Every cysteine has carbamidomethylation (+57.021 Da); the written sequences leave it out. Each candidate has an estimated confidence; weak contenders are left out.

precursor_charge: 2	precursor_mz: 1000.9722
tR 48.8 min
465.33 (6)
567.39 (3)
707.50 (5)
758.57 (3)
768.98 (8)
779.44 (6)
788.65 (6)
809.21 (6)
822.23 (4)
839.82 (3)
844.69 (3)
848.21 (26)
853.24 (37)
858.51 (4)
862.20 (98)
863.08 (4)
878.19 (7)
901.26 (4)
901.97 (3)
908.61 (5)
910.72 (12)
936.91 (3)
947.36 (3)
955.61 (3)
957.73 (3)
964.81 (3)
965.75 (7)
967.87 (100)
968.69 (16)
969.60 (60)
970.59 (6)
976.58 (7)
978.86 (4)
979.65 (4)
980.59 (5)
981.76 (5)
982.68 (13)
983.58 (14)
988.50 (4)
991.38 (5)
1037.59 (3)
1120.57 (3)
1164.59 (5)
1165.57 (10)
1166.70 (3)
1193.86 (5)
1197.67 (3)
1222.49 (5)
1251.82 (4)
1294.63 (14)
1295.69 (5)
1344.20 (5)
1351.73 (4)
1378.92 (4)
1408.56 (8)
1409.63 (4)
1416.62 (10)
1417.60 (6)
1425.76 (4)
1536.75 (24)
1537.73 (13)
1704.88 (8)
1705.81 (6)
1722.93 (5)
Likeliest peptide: GVEVTVGHEQEEGGKWPY (prob. 99%)
PTMs: none
Elemental formula: C89H129N23O30
Precursor mass error: +1.1 ppm
Backbone bonds with an ion: 11 of 17
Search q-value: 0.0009
Neutral mass: 1999.930 Da
Order not fixed by the main ion series: G1-E3, V4-V6, G7-H8, Q10-E11
Marked peaks: 465.33 (y3 +WPY); 707.50 (y6 +GGK); 1222.49 (y10); 1416.62 (y12 +GH); 858.51 (y15^2 +VTV); 779.44 (b8); 908.61 (b9 +E); 1165.57 (b11 +QE); 1294.63 (b12 +E); 1351.73 (b13 +G); 1408.56 (b14 +G); 1536.75 (b15 +K); 1722.93 (b16 +W); 862.20 (b16^2); 910.72 (b17^2 +P); 947.36 (y8-H2O); 567.39 (b6-H2O); 1704.88 (b16-H2O); 1166.70 (b11 13C); 1295.69 (b12 13C); 1409.63 (b14 13C); 1417.60 (y12 13C); 1537.73 (b15 13C)

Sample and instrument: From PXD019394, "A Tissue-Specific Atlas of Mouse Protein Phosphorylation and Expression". The origin of the sample is Mus musculus. Proteins were subjected to digestion with trypsin. Which instrument and fragmentation? LTQ Orbitrap and CID. Fragment tolerance: 0.5 m/z.